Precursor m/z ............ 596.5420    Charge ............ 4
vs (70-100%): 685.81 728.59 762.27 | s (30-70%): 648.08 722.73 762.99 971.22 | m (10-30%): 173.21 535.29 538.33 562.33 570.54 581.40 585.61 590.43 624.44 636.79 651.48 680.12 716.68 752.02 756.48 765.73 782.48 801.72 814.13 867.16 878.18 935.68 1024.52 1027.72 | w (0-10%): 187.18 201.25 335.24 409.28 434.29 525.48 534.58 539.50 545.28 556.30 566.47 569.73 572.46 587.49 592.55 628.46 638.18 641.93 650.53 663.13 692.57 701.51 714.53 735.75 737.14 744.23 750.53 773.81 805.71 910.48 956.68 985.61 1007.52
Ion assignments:
762.27  y19^3+
728.59  y18^3+ or b13-H2O^2+
685.81  y17^3+
648.08  y16^3+
971.22  y16^2+
814.13  y13^2+
581.40  y9^2+
538.33  y4
935.68  y15^2+
651.48  y5
1024.52  y8
1027.72  y17^2+
867.16  b15^2+
878.18  y14^2+
782.48  y6
801.72  b14^2+
173.21  a2
910.48  y7
201.25  b2
409.28  y3
714.53  y11^2+
539.50  y4 isotope
1007.52  y8-NH3
956.68  b9
Candidates, best first:
1) VTELADKAQEHHNQMIEAYR 99%
Mods: none
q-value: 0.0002
Measured neutral mass: 2382.139 Da
Residues the ladder does not order: A8-Q9, E10-H11, A18-R20

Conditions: The digestion used trypsin. Source instrument: Orbitrap Fusion Lumos. Fragment masses are of low resolution, good to about 0.5 m/z.